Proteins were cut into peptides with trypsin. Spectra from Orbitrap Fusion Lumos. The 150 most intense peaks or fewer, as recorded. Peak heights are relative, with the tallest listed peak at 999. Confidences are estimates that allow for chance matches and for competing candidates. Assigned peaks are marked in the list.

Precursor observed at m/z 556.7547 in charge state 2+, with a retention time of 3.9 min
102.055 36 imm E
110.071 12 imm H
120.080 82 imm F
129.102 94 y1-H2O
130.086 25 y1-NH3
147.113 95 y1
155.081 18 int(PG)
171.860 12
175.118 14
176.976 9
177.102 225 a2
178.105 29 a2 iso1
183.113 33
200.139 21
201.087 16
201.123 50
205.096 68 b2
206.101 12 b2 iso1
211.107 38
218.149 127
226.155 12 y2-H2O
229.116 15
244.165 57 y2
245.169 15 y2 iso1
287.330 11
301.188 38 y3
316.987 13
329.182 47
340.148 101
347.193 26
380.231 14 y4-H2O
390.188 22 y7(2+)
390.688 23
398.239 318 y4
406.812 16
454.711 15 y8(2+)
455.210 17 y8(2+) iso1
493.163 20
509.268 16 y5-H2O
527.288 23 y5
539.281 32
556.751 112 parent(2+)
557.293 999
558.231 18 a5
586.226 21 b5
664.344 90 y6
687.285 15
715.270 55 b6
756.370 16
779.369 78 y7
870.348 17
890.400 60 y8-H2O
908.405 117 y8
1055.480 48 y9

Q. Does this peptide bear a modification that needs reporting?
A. No, none to report.

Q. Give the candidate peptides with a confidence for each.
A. GFEDHEPGPK
ID confidence: secure

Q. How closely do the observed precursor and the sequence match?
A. Since the calculated m/z is 556.7540, the error works out to +1.3 ppm.

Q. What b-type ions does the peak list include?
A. b2, b5 and b6.